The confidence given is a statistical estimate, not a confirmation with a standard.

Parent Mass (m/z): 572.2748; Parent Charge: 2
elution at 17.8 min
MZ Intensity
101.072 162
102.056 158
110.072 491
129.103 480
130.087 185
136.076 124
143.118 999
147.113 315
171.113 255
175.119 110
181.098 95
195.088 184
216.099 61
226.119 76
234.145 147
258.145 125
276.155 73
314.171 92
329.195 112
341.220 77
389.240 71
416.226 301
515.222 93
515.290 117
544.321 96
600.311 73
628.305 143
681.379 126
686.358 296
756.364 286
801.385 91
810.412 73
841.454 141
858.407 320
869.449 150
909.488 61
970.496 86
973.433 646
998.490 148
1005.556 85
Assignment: GIDGDNGVSGPR
Assignment confidence: 99%
Molecular formula: C45H74N16O19
Bond coverage: 8 of 11
Protein match: Collagen alpha-5(IV) chain-like (LOC116303504, A0A6P8IPW2)
Fragment annotation: a_2 at 143.118 | y_10 at 973.433 | y_9 at 858.407 | y_4 at 416.226 | y_7 at 686.358 | b_2 at 171.113 | a_3 at 258.145 | y_5 at 515.290 | y_3 at 329.195 | y_1 at 175.119 | y_8 at 801.385
Likely interfering peptide: DRDQLQLEK/2 at m/z 572.80, with y_1 at 147.113 | y_2 at 276.155 | y_3 at 389.240 | b_4 at 515.222 | b_5 at 628.305 | b_6 at 756.364 | b_7 at 869.449 | b_8 at 998.490

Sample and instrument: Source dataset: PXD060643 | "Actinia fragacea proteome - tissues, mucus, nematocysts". The material is from Actinia fragacea. Sample details: extract: SDT buffer protein extract, trypsin digest. Digestion protease: trypsin. These are HCD spectra acquired on Q Exactive HF.